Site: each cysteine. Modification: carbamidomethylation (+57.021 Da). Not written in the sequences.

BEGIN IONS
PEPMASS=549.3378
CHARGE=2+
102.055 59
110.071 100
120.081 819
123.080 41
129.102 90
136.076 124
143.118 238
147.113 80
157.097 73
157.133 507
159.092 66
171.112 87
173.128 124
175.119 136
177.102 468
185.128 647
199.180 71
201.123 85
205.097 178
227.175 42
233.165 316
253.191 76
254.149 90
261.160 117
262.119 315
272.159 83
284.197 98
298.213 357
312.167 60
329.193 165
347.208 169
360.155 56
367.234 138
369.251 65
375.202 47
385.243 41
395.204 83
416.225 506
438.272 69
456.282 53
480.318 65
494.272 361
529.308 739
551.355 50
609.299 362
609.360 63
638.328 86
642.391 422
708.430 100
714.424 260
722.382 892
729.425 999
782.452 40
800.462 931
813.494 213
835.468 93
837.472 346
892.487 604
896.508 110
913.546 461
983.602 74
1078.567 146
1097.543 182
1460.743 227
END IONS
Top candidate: ALLASLISPGR
Certainty: secure
Other possibilities: none found
Modifications: none
Elemental formula: C49H88N14O14
Calculated mass: 1096.6604 Da
Explained intensity: 46%
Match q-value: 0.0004
Measured neutral mass: 1096.661 Da
Annotation: a(2) (157.13); int(SL-CO) (173.13); y(1) (175.12); b(2) (185.13); int(LL-CO) (199.18); int(SL) (201.12); int(LL) (227.18); int(LAS-H2O) (254.15); int(LAS) (272.16); b(3) (298.21); y(3)-NH3 (312.17); y(3) (329.19); b(4) (369.25); int(LLAS) (385.24); y(4) (416.23); b(5)-H2O (438.27); b(5) (456.28); y(5) (529.31); b(6)-H2O (551.36); y(6) (642.39); y(7) (729.43); y(8)-H2O (782.45); y(8) (800.46); y(9) (913.55)

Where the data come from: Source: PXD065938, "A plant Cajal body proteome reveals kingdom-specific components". Biological source: Nicotiana benthamiana. Conditions of this sample: material: leaf nuclear fractions and isolated Cajal bodies; extract: fluorescence-activated sorted nuclei and particles, crosslink reversed; method: label-free, Orbitrap Exploris 480, top20 HCD; pooled peak list. Proteins were subjected to digestion with trypsin. The peak lists were processed by MaxQuant, which moves fragments of known charge to their 1+ m/z.